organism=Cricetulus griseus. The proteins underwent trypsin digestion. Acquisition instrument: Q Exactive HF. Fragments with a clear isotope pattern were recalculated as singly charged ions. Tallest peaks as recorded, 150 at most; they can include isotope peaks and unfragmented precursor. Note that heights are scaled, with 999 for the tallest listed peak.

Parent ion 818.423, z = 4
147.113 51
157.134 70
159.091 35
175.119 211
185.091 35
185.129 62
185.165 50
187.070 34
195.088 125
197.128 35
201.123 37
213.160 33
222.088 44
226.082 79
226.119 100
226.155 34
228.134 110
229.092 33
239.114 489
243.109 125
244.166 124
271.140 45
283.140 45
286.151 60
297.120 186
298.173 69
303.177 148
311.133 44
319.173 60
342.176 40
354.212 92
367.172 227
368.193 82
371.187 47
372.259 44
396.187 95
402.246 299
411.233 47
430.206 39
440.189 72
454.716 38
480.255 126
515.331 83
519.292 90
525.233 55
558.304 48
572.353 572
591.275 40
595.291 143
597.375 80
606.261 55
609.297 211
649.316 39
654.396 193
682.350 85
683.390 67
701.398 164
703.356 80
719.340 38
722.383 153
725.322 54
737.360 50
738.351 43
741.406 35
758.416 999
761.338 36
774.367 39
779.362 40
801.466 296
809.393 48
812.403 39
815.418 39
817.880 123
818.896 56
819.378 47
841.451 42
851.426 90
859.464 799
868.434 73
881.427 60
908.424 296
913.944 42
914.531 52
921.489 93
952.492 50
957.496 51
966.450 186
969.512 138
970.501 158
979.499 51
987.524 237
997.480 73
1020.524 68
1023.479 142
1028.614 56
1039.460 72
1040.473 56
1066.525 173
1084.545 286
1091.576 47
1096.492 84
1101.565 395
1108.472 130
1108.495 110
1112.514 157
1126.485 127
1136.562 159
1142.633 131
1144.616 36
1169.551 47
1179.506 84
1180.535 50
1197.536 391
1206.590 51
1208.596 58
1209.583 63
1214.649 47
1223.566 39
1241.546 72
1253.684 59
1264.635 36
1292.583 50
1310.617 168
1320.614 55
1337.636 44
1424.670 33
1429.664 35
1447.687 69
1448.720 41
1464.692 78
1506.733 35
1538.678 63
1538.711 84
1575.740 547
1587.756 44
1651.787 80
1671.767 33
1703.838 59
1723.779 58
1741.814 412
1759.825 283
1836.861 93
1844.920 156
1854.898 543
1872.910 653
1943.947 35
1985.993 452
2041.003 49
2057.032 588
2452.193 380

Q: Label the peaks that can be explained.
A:
| m/z | ion |
|---|---|
| 758.416 | y7 |
| 859.464 | y8 |
| 1872.910 | b17 |
| 2057.032 | b19 |
| 572.353 | y5 |
| 1575.740 | b14 |
| 1854.898 | b17-H2O |
| 239.114 | b2 |
| 1985.993 | b18 |
| 1741.814 | b16-H2O |
| 1101.565 | y10 |
| 402.246 | y3 |
| 1084.545 | y10-NH3 |
| 1759.825 | b16 |
| 987.524 | y9 |
| 367.172 | b3 |
| 175.119 | y1 |
| 609.297 | b5 |
| 966.450 | b8 |
| 1310.617 | b12 |
| 701.398 | y6 |
| 1136.562 | b10 |
| 970.501 | y9-NH3 |
| 1844.920 | a17 |
| 722.383 | b6 |
| 303.177 | y2 |
| 1023.479 | b9 |
| 969.512 | y9-H2O |
| 480.255 | b4 |
| 243.109 | int. NQ |
| 228.134 | int. IN |
| 226.119 | int. QP |
| 851.426 | b7 |
| 515.331 | y4 |
| 440.189 | int. SSHQ |
| 157.134 | int. IA-CO |
| 1447.687 | b13 |
| 683.390 | y6-H2O |
| 185.129 | int. IA |
| 286.151 | y2-NH3 |
| 185.165 | int. IV-CO |
| 1214.649 | y11 |
| 841.451 | y8-H2O |
| 779.362 | b14-H2O²⁺ |
| 201.123 | int. IS |
| 1429.664 | b13-H2O |
| 185.091 | int. PS |
| 187.070 | int. GE |
| 213.160 | int. IV |

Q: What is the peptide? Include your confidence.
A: THQLELEDGISSHQPSLIAINQTGEGIVQR - firm, 99%

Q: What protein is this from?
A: Utrophin (Utrn, A0A8C2MXZ2), residues 2017 to 2046; number of other genes with the same peptide: 1.

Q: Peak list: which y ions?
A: y1, y2, y3, y4, y5, y6, y7, y8, y9, y10 and y11.